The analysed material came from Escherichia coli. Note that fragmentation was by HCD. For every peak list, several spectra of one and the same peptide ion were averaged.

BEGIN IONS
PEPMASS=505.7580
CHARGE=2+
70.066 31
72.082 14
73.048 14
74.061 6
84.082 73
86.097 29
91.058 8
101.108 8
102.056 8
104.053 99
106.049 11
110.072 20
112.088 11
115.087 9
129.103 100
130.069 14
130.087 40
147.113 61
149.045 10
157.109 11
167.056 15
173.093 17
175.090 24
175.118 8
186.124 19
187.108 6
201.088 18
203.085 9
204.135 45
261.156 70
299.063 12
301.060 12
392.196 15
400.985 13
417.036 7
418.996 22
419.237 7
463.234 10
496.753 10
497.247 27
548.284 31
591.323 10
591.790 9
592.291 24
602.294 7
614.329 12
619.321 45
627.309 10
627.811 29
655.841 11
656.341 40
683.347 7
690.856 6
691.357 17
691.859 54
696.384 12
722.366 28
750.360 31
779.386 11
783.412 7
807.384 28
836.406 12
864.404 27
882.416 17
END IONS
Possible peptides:
1) RYVEAMGGK - confident, 99%
Chemical formula: C43H71N13O13S; Explained intensity: 65%; Stretches of unproven order: R1-V3
Fragment annotation: immonium V at 72.08; immonium K-NH3 at 84.08; immonium K at 101.11; immonium E at 102.06; immonium M at 104.05; immonium R-NH3 at 112.09; y1-H2O at 129.10; y1-NH3 at 130.09; y1 at 147.11; int. EA-CO at 173.09; int. AM-CO at 175.09; y2-H2O at 186.12; y2-NH3 at 187.11; int. EA at 201.09; int. AM at 203.09; y2 at 204.14; y3 at 261.16; y4 at 392.20; b3 at 419.24; y5 at 463.23; prec-H2O++ at 496.75; prec-NH3++ at 497.25; b4 at 548.28; a5 at 591.32; b5-NH3 at 602.29; b5 at 619.32; a6 at 722.37; b6 at 750.36; a7 at 779.39; b7 at 807.38; y8-H2O at 836.41; b8 at 864.40